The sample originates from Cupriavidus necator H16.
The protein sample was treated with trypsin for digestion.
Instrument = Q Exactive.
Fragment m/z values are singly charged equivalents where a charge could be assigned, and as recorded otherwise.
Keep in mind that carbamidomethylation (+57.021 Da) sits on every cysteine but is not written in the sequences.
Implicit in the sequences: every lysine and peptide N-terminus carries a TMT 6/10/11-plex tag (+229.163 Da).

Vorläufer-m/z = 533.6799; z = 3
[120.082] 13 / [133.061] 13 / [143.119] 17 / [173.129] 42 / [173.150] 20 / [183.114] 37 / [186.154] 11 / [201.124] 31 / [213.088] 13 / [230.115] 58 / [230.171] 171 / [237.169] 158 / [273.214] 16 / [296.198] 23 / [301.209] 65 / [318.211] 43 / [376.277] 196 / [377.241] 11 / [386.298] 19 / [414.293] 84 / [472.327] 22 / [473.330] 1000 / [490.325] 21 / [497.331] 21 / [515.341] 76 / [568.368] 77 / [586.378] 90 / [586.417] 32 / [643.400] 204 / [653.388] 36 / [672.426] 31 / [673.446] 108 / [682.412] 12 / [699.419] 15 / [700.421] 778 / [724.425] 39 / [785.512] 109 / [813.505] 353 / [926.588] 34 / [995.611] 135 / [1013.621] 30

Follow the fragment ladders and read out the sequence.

The neutral mass is 1598.018 Da for the 3+ precursor at m/z 533.6799.

For the y series, read from the C-terminus and start from water plus a proton (19.018):
y1 376.277: +357.259 = K(+229.16)
y2 473.330: +97.053 = P
y3 586.417: +113.087 = L/I
y4 673.446: +87.029 = S
Between the last y ion and the whole peptide (MH+): 925.58 = a stretch that the mass alone does not identify

b series | from N-terminus | start H+ (1.007):
b1 301.209: +300.202 = A with the terminal +229.16
b2 414.293: +113.084 = L/I
b3 515.341: +101.048 = T
b4 586.378: +71.037 = A
b5 643.400: +57.022 = G
b6 700.421: +57.021 = G
b7 813.505: +113.084 = L/I
b8 926.588: +113.083 = L/I
b9 1013.621: +87.033 = S
Remainder from the last b ion to MH+ minus water: 567.39 = a stretch that the mass alone does not identify

The match is the peptide AITAGGLLSLPK. Its calculated mass is 1598.017 Da. Telling L from I takes more than these masses.

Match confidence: high
Fragment assignments:
  376.277 y1
  473.330 y2
  237.169 y2(2+)
  586.417 y3
  673.446 y4
  301.209 b1
  414.293 b2
  515.341 b3
  586.378 b4
  643.400 b5
  700.421 b6
  813.505 b7
  926.588 b8
  1013.621 b9
  497.331 b3-H2O
  568.368 b4-H2O
  682.412 b6-H2O
  995.611 b9-H2O
  273.214 a1
  386.298 a2
  672.426 a6
  785.512 a7
  173.129 internal LS-CO
  183.114 internal LS-H2O
  201.124 internal LS
  230.115 internal TAG
  230.171 intact tag